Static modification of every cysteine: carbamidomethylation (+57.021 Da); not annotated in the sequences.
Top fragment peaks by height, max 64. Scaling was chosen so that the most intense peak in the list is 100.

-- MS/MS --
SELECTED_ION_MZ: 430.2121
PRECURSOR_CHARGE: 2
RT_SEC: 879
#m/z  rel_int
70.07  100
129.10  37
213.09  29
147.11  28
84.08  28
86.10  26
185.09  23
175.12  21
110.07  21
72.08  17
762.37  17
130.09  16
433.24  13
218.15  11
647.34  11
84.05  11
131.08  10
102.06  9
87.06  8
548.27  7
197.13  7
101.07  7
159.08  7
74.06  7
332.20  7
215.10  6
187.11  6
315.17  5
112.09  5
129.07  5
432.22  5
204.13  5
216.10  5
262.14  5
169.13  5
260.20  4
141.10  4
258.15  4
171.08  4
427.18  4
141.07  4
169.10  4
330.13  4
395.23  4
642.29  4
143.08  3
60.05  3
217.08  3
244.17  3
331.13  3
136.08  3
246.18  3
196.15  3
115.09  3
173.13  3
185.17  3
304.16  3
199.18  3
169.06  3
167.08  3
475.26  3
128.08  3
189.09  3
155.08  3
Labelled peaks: 147.11 (y1), 218.15 (y2), 332.20 (y3), 433.24 (y4), 548.27 (y5), 647.34 (y6), 762.37 (y7), 213.09 (b2), 427.18 (b4), 129.10 (y1-H2O), 130.09 (y1-NH3), 315.17 (y3-NH3), 185.09 (a2), 187.11 (internal DV-CO), 189.09 (internal DT-CO), 215.10 (internal DV), 216.10 (internal TN), 217.08 (internal DT), 330.13 (internal DVD), 331.13 (internal DTN), 70.07 (imm P), 72.08 (imm V), 74.06 (imm T), 84.08 (imm K-NH3), 87.06 (imm N)
Peptide: PDVDTNAK
Confidence: almost certain
Calculated mass: 858.4083 Da
Precursor mass error: +1.6 ppm
Backbone bonds with an ion: 7 of 7
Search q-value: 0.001
Protein match: VWFA domain-containing protein (CELE_T19D12.4, O76836)
Protein positions: 698-705
Organism: Caenorhabditis elegans
Precursor neutral mass: 858.410 Da

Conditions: The study covers Caenorhabditis elegans and Homo sapiens. The study examines how metazoan cells clear proteins made by stop codon readthrough into the 3′UTR, involving the BAG6 chaperone complex and the ribosome collision sensor GCN1. Proteomics covers affinity pull-downs (GFP-Trap interactome and mRNA pull-down of a YFP reporter) from C. elegans and samples from human HEK293 cells. Digestion: trypsin. Mass spectrometer Q Exactive HF, fragmentation HCD.